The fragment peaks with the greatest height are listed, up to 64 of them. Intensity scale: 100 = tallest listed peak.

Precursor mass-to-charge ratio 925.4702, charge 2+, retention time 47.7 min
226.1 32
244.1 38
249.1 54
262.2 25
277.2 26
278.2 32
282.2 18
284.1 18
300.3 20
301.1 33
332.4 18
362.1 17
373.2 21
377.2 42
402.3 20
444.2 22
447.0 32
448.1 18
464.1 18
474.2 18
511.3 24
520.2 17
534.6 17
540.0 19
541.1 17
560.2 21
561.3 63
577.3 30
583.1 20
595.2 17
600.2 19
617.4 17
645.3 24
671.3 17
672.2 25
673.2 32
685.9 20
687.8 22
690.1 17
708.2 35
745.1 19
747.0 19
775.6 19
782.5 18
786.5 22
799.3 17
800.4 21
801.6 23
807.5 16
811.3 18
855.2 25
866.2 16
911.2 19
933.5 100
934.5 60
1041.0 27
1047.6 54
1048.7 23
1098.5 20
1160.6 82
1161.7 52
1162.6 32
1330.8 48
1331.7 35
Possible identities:
1. LYNEGILNPQFALDKD [99%]
Mods: none; Molecular formula: C84H128N20O27; Monoisotopic mass: 1848.9258 Da; Precursor mass error: +0.0 ppm; Share of listed intensity explained: 49%; Measured neutral mass: 1848.926 Da; Peptide ends: one end was not made by the enzyme; Order not shown by the fragments: L1-Y2, N3-E4, P9-Q10, A12-L13, K15-D16
Labelled peaks: 933.5 -> y8, 1160.6 -> y10, 561.3 -> y5, 934.5 -> y8 isotope, 249.1 -> a2, 1047.6 -> y9, 1161.7 -> y10 isotope, 1330.8 -> y12, 377.2 -> y3, 244.1 -> y2-H2O, 708.2 -> y6, 1331.7 -> y12 isotope, 577.3 -> b5, 277.2 -> b2, 262.2 -> y2, 1048.7 -> y9 isotope, 786.5 -> b7-NH3, 373.2 -> b3-H2O, 560.2 -> b5-NH3, 775.6 -> a7, 520.2 -> b4

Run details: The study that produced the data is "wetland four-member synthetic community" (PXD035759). Experimental condition: organism: Ruminiclostridium cellulolyticum + Desulfovibrio vulgaris + Methanospirillum hungatei + Methanosaeta concilii; strain: H10 + Hildenborough + JF-1 + GP6; material: cells (quad-culture cell pellet); medium: modified VM medium with 10 g/L cellulose. Digestion of the proteins employed trypsin. The peptide ions were fragmented by HCD; the mass spectrometer was LTQ Orbitrap Elite. Expect fragment mass errors of up to 0.5 m/z.